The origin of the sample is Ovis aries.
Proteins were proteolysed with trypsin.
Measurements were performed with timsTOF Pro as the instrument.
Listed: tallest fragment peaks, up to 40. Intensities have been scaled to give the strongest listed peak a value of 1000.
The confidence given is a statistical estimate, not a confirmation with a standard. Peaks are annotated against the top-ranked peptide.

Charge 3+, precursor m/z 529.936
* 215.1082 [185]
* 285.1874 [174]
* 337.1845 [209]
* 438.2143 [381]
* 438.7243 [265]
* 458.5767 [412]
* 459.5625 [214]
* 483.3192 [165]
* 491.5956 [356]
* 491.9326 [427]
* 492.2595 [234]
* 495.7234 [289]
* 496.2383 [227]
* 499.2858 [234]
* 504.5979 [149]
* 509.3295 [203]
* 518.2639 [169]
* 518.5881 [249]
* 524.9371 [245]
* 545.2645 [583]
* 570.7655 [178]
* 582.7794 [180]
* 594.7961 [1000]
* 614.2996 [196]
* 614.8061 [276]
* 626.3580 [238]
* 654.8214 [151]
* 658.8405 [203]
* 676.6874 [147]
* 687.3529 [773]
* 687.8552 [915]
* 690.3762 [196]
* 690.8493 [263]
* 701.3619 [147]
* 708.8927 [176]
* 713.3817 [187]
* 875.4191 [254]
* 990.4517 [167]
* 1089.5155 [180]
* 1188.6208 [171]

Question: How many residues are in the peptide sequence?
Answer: Its length is 15 residues.

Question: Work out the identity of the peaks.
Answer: 594.7961 is y11²⁺, 687.8552 is y13²⁺ isotope, 687.3529 is y13²⁺, 545.2645 is y10²⁺, 491.9326 is y14³⁺ isotope, 438.2143 is y8²⁺, 491.5956 is y14³⁺, 495.7234 is y9²⁺, 875.4191 is y8, 499.2858 is b5, 337.1845 is y6²⁺, 658.8405 is y12²⁺, 713.3817 is b7, 1089.5155 is y10, 990.4517 is y9

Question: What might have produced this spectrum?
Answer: DVGKVVDSDRPEGSK [very strong]